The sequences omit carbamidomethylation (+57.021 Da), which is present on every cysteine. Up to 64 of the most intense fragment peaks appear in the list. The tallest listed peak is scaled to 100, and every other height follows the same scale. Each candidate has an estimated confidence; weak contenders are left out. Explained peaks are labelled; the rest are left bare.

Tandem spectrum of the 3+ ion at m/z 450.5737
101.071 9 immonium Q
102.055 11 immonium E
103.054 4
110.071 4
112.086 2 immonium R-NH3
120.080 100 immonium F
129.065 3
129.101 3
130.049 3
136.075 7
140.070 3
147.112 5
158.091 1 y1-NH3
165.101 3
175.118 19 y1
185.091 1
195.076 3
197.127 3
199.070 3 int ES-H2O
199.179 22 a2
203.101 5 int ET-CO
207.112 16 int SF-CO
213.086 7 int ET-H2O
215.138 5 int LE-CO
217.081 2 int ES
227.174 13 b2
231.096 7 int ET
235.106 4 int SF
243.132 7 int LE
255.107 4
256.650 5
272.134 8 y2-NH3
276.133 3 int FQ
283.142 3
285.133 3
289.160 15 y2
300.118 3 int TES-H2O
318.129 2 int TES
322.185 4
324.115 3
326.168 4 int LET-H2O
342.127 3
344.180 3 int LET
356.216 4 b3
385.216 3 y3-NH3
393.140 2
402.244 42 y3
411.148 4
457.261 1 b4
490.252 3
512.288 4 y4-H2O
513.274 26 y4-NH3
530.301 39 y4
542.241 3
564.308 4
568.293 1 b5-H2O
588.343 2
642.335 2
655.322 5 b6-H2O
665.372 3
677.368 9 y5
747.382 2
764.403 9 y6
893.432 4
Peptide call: LLETESFQLNR
Assignment confidence: 99%
Lower-ranked matches: none close
Formula: C59H96N16O20
Matched intensity: 82%
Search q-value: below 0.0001
Organism: Mus musculus
Precursor neutral mass: 1348.699 Da
Order taken from the database: none

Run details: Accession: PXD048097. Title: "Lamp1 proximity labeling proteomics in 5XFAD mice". The material is from Mus musculus. Sample details: treatment: proximity labeling with Lamp1 bait. The protein sample was treated with trypsin for digestion. Tandem mass spectra were obtained on Q Exactive by means of HCD fragmentation.